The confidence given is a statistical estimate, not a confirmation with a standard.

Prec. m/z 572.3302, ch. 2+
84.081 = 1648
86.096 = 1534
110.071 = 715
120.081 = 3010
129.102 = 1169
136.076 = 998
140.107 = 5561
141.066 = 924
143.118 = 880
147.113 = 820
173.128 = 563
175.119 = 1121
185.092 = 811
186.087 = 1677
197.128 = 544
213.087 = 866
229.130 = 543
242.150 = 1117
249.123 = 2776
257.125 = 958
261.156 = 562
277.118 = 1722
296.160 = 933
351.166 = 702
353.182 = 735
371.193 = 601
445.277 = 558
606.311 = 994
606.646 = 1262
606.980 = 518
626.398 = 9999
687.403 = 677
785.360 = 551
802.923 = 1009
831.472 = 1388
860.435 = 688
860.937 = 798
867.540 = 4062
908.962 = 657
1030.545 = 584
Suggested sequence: FEGK[Propionyl]PLLQR, speculative
Precursor neutral mass: 1142.646 Da
Fragment ions: 626.40 (y5), 867.54 (y7), 120.08 (immonium F), 249.12 (a2), 277.12 (b2), 86.10 (immonium L/I), 175.12 (y1), 242.15 (int. GK[Propionyl]), 353.18 (int. EGK[Propionyl]-H2O), 371.19 (int. EGK[Propionyl])

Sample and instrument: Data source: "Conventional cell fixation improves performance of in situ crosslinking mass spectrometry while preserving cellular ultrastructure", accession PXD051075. Species listed for the study: Escherichia coli and Homo sapiens. Conditions of this sample: strain: A549; material: cells; treatment: no fixation; dose: 1 mM labeling reagent; time: 30 min labeling; medium: Ham's F-12K with 10% FBS. Peptides were produced with trypsin as the protease. For these measurements the instrument was Orbitrap Eclipse and fragmentation was done by HCD.